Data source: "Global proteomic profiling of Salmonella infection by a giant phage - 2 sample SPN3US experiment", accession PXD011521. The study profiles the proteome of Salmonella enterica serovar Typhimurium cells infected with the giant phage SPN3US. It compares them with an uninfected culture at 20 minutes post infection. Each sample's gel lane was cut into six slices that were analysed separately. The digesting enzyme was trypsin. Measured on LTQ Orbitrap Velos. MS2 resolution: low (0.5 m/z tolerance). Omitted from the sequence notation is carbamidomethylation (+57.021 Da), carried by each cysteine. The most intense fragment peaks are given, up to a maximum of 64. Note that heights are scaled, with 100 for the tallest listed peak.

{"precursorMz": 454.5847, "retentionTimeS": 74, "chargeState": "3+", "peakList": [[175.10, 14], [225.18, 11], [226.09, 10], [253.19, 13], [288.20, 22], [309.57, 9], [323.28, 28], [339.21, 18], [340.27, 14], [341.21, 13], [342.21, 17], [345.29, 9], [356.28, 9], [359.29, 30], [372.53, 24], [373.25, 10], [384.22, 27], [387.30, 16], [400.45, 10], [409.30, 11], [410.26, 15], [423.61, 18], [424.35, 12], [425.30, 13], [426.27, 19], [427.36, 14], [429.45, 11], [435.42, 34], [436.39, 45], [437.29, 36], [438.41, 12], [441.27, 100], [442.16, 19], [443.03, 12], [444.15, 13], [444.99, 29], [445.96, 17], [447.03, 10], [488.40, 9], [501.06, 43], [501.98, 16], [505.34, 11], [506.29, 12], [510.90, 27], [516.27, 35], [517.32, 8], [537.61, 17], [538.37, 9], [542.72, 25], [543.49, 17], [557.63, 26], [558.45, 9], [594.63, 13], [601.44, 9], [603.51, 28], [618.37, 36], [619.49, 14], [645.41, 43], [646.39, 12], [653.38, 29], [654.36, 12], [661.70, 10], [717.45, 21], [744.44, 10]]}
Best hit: GVGQYLVEEVIR (confident, 99%)
Mods: none
Formula: C61H100N16O19
Monoisotopic mass: 1360.7351 Da
Precursor mass error: -2.0 ppm
Intensity explained: 29%
Precursor neutral mass: 1360.732 Da
Residues whose order the peaks leave open: G1-V2, G3-Q4
Assigned peaks: 175.10: y_1 | 288.20: y_2 | 387.30: y_3 | 516.27: y_4 | 645.41: y_5 | 744.44: y_6 | 429.45: y_7++ | 510.90: y_8++ | 603.51: y_10++ | 342.21: b_4 | 505.34: b_5 | 618.37: b_6 | 717.45: b_7 | 359.29: b_7++ | 488.40: b_9++ | 517.32: y_4 M+1 | 619.49: b_6 M+1 | 646.39: y_5 M+1